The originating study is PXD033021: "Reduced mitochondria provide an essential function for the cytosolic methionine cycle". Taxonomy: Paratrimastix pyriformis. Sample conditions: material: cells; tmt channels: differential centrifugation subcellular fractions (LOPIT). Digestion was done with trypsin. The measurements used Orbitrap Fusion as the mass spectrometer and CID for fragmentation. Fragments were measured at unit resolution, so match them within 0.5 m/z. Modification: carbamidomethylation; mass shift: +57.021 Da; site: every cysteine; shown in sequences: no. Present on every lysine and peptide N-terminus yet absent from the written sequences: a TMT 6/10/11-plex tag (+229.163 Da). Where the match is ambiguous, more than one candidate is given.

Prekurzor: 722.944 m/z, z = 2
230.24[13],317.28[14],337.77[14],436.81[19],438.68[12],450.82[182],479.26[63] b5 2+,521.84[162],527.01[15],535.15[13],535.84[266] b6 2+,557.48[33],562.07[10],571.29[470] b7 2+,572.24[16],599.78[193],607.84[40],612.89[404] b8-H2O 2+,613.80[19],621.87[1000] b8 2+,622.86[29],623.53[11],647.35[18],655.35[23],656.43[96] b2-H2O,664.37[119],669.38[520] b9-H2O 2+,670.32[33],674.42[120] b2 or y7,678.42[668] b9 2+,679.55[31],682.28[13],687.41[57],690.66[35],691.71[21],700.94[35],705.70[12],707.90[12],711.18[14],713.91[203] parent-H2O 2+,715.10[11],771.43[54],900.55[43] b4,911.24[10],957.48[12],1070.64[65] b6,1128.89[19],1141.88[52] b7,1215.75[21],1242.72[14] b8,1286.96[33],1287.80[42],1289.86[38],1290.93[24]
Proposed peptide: SKPEGIATLA
ID confidence: 99%
Formula: C59[13C]8H115N13[15N]2O19
Share of listed intensity explained: 73%
Bonds covered: 6 of 9
From protein: Adaptor protein complex 1/2 (AP-1/2) (PAPYR_2423, A0ABQ8UQC8)
Residues: 915-924